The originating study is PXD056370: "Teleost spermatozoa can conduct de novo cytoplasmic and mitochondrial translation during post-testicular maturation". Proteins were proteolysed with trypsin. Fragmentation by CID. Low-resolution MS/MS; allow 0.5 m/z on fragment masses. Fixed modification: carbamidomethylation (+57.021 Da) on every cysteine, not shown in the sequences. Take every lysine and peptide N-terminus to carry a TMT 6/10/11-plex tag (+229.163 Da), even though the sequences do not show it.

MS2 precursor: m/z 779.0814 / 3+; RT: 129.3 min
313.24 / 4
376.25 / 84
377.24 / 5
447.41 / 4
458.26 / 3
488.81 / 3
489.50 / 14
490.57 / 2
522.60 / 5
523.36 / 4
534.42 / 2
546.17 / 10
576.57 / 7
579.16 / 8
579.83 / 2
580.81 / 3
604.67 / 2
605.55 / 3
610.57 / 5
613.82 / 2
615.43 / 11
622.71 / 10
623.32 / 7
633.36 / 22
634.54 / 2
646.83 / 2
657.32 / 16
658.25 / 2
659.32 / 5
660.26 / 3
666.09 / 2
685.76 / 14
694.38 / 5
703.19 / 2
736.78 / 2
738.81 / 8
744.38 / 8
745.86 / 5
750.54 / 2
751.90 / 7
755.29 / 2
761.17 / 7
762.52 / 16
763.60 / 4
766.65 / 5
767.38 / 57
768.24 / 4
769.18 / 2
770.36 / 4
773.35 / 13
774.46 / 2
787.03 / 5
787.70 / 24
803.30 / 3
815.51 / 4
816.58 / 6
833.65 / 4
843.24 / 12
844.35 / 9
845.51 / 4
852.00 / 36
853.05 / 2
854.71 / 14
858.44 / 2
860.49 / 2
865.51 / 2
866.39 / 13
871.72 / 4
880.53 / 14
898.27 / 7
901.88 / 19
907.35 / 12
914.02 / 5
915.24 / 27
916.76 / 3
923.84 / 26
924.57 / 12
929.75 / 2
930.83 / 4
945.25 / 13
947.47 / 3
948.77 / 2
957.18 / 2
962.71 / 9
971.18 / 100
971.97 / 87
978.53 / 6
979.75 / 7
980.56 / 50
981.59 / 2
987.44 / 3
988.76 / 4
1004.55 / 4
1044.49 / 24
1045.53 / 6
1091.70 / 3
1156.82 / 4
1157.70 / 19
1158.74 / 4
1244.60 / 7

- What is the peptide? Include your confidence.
  SLDDIAAELSSGNAEGSLK (confidence 99%)

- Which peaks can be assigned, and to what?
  [(376.25, "y_1"), (377.24, "y_1 13C"), (489.50, "y_2"), (490.57, "y_2 13C"), (546.17, "y_9++"), (579.16, "b_9++"), (615.43, "y_4-H2O"), (622.71, "b_10++"), (633.36, "y_4"), (634.54, "y_4 13C"), (657.32, "b_11-H2O++"), (685.76, "b_12-H2O++"), (744.38, "y_5-H2O"), (762.52, "y_5"), (763.60, "y_5 13C"), (787.70, "b_14++"), (852.00, "b_15++"), (880.53, "b_16++"), (915.24, "b_17-H2O++ or b_7"), (923.84, "b_17++"), (947.47, "y_7"), (980.56, "b_18++"), (1004.55, "y_8"), (1044.49, "b_8"), (1045.53, "b_8 13C"), (1091.70, "y_9"), (1157.70, "b_9"), (1158.74, "b_9 13C"), (1244.60, "b_10")]

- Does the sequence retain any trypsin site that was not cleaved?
  None present.

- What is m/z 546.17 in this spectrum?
  m/z 546.17 is y_9++: the last 9 residues (SGNAEGSLK), charge 2+.

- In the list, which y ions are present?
  y1, y2, y4, y5, y7, y8 and y9.

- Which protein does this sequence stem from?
  Outer dynein arm-docking complex subunit 4 (ODAD4, A0A671XPR2), residues 288 to 306.